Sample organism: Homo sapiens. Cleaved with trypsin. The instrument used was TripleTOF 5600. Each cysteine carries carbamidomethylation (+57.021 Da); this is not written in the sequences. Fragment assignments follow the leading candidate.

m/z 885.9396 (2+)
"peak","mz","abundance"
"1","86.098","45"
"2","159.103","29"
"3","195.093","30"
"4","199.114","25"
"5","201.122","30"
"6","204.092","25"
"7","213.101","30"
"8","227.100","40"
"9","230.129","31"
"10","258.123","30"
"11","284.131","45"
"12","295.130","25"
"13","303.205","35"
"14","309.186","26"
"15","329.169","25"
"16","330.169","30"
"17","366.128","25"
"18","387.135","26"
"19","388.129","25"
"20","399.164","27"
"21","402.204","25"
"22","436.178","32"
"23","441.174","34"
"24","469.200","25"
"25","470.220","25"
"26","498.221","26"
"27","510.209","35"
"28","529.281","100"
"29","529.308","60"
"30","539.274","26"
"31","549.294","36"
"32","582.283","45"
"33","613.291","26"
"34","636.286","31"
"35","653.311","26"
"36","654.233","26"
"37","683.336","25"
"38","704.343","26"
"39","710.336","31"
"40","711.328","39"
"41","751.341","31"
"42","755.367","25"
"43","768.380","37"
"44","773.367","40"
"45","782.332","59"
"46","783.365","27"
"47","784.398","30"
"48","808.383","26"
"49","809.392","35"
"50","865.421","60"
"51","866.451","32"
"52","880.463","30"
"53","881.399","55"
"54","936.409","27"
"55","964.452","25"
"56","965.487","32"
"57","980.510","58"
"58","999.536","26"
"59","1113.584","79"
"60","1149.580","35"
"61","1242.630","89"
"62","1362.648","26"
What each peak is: 529.28 b5 | 1242.63 y11 | 1113.58 y10 | 529.31 y5 | 980.51 b9-H2O | 86.10 imm L/I | 773.37 y7 | 303.21 y3 | 230.13 a2 | 258.12 b2 | 330.17 SLE internal | 784.40 y15-NH3 2+ | 999.54 y9 | 613.29 y11-NH3 2+ | 329.17 b3 | 755.37 y7-H2O
Suggested sequence: WAASLENLLEDPEGVK
Reliability: probable, 90%
Mods: none
Formula: C79H123N19O27
Monoisotopic mass: 1769.8836 Da
Matched intensity: 33%
Backbone bonds with an ion: 8 of 15
Source protein: Regulator of G-protein signaling 10 (RGS10, O43665)
Protein's organism: Homo sapiens
Neutral mass: 1769.865 Da
Order not fixed by the main ion series: W1-A2, S4-L5, E10-D11, P12-E13, G14-K16